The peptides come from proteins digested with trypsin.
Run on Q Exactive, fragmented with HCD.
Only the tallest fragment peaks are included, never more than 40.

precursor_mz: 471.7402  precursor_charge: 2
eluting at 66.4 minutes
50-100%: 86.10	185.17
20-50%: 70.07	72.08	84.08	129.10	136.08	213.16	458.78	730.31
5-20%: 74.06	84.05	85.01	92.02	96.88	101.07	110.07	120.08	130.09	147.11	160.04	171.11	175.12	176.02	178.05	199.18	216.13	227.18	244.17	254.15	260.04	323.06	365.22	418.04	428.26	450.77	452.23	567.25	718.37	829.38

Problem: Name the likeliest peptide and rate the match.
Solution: LVYDYNR
P(correct): 0.99
Alternative assignments: nothing close

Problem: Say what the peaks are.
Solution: {"72.08": "Imm-V", "86.10": "Imm-L/I", "136.08": "Imm-Y", "175.12": "y1+", "185.17": "a2+", "213.16": "b2+", "452.23": "y3+", "567.25": "y4+", "730.31": "y5+", "829.38": "y6+"}

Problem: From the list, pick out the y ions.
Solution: y1, y3, y4, y5 and y6.